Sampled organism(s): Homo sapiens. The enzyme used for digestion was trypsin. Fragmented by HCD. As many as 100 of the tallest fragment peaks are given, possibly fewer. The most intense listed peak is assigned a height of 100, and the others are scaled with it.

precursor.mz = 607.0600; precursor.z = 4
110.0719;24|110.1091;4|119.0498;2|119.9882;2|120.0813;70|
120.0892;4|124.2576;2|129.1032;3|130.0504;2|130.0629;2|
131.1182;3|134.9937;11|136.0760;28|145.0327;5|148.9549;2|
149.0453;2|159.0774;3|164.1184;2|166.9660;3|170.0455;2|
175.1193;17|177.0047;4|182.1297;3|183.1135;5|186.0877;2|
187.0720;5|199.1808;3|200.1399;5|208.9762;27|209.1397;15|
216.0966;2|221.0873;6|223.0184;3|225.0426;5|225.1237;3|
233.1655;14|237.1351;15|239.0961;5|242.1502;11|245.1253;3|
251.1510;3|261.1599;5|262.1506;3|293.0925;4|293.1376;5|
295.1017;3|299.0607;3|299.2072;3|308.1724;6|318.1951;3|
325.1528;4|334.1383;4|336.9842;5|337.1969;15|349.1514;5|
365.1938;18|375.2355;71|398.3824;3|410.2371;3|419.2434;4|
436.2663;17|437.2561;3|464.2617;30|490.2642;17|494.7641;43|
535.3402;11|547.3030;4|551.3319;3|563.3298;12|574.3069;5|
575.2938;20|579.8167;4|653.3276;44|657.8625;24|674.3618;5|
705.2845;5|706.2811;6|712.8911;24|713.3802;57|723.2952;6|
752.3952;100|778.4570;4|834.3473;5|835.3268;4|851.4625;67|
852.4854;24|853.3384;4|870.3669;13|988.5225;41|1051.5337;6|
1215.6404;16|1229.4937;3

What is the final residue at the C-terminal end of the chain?
Arginine [R].

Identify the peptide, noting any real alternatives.
  YGQSTGEFLQVGGIHVVYDLSR [99%]

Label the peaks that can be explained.
752.3952 -> y6+; 375.2355 -> y3+; 120.0813 -> Imm-F; 851.4625 -> y7+; 713.3802 -> y13-NH3++; 653.3276 -> y5+; 494.7641 -> y8++; 988.5225 -> y8+; 136.0760 -> Imm-Y; 110.0719 -> Imm-H; 657.8625 -> y12++; 712.8911 -> y13-H2O++; 365.1938 -> internal GGIH; 175.1193 -> y1+; 490.2642 -> y4+; 1215.6404 -> y11+; 237.1351 -> internal HV; 209.1397 -> internal HV-CO; 233.1655 -> internal FL-CO; 870.3669 -> b8+; 242.1502 -> internal LQ; 723.2952 -> b7+; 308.1724 -> internal GIH; 261.1599 -> internal FL; 349.1514 -> b3+; 705.2845 -> b7-H2O+; 187.0720 -> internal GE; 334.1383 -> internal GEF; 853.3384 -> b8-NH3+; 579.8167 -> y10++; 262.1506 -> y2+; 159.0774 -> internal TG; 251.1510 -> internal IH; 245.1253 -> y2-NH3+; 186.0877 -> internal GQ; 216.0966 -> internal QS

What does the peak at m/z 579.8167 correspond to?
At m/z 579.8167 the ion is y10++, which denotes the last 10 residues (GIHVVYDLSR), charge 2+.